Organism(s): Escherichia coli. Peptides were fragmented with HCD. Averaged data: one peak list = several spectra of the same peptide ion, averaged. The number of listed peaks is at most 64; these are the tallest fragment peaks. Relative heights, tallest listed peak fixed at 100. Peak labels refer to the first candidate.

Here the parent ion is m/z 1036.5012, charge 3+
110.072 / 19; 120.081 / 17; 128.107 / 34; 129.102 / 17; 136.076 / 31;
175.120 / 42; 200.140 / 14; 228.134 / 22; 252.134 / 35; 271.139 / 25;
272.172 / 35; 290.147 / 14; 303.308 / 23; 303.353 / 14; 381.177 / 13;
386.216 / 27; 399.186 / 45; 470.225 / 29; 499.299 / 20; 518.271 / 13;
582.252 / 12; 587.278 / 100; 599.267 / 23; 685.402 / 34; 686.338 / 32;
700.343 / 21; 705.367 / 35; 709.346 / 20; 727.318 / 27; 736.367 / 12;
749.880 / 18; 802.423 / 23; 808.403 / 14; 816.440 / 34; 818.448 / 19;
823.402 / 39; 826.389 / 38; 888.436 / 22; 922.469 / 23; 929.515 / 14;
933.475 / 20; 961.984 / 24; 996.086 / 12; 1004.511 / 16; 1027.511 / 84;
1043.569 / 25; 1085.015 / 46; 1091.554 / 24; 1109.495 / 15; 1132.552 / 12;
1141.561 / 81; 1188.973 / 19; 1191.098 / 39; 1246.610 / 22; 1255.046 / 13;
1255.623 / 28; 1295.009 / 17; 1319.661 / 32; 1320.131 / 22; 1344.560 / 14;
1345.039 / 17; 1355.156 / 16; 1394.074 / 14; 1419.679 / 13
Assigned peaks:
- 175.120: y1+
- 290.147: y2+
- 587.278: y5+
- 686.338: y6+
- 823.402: y7+
- 922.469: y8+
- 518.271: y9++
- 802.423: y14++
- 888.436: y16++
- 961.984: y17++
- 1027.511: y18++
- 1085.015: y19++
- 1141.561: y20++
- 1191.098: y21++
- 1355.156: y24++
- 1419.679: y25++
- 399.186: b3+
- 470.225: b4+
- 599.267: b5+
- 727.318: b6+
- 826.389: b7+
- 1132.552: y10-NH3+
- 1246.610: y22-NH3++
- 252.134: b2-H2O+
- 381.177: b3-H2O+
- 582.252: b5-NH3+
- 808.403: b7-H2O+
- 128.107: a1+
- 200.140: internal QV-CO
- 228.134: internal QV
- 110.072: immonium H
- 120.081: immonium F
Peptide candidates:
* [Acetyl]-LNEAEQVLDMFGDHFGLNIVHVPAEDR 99%
Modifications: acetylation on the N-terminus | Chemical formula: C137H207N37O44S | Monoisotopic mass: 3106.4818 Da | Source protein: GMP synthase [glutamine-hydrolyzing] (guaA, P04079) | Position in protein: 267-293 | Taxon: Escherichia coli